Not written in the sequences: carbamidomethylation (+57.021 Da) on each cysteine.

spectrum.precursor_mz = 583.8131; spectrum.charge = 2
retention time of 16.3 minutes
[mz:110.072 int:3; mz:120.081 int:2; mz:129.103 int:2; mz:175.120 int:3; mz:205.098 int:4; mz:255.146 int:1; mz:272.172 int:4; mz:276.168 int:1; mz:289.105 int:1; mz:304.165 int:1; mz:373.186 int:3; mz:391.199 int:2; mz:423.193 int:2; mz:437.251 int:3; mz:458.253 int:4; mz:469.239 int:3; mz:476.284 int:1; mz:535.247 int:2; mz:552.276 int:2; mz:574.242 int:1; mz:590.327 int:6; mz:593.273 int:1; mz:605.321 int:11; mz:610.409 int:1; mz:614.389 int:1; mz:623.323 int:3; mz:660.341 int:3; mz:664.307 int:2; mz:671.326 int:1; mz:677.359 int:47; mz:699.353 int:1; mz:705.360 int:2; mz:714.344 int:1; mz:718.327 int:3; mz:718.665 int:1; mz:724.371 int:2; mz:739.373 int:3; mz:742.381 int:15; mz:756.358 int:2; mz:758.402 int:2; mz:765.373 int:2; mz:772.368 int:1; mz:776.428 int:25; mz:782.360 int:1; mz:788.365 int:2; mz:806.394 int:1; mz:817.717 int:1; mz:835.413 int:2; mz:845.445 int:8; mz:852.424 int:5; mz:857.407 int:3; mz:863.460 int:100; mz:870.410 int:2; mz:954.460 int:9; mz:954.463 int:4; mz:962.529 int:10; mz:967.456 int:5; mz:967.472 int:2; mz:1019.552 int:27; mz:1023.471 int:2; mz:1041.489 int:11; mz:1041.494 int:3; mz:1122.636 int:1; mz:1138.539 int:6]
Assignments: Imm-F = 120.08; y1 = 175.12; b2 = 205.10; b3 = 304.17; b4-18 = 373.19; b4 = 391.20; y4 = 476.28; y5 = 590.33; y6 = 677.36; y7 = 776.43; y8-18 = 845.45; y8 = 863.46; y9 = 962.53; y10 = 1019.55
Top candidate: FGVSVSNTISR
Estimated confidence: 99%
Also possible: none close
PTMs: none | Mass error: +2.2 ppm | Protein: Exostosin-2 (EXT2, Q93063) | Residues: 118-128 | Taxon: Homo sapiens

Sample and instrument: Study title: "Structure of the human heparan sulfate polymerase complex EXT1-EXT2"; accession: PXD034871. The material is from Homo sapiens. Conditions of this sample: strain: FreeStyle 293-F; material: purified recombinant protein complex (EXT1-EXT2); genotype: co-expression of N-terminally truncated EXT1 and EXT2 (His-tagged, secreted); extract: in-gel trypsin digest. Protease: trypsin. Run on Q Exactive.